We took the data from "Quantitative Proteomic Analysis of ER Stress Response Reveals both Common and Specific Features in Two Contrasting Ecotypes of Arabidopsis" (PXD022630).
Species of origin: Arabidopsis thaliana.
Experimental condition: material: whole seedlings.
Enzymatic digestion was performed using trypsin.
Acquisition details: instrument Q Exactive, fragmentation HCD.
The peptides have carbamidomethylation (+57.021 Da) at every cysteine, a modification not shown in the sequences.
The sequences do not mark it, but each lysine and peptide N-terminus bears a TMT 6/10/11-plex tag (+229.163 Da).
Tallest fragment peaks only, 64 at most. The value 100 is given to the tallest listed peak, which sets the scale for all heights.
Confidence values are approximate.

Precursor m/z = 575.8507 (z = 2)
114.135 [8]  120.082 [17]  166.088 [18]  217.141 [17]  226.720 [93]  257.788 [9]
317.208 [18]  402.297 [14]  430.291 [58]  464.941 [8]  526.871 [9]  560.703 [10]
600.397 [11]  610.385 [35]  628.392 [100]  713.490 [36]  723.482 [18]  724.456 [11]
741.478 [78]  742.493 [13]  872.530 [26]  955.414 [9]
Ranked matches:
1. SIPTIMIF | confident
Mods: only the fixed ones | Molecular formula: C52[13C]4H92N9[15N]O13S | Explained intensity: 69% | Bond coverage: 6 of 7 | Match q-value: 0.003 | Peptide ends: one end was not made by the enzyme
Annotated peaks: 120.082: imm. F | 166.088: y(1) | 317.208: b(1) | 402.297: a(2) | 430.291: b(2) | 600.397: a(4) | 610.385: b(4)-H2O | 628.392: b(4) | 713.490: a(5) | 741.478: b(5) | 742.493: b(5) isotope | 872.530: b(6)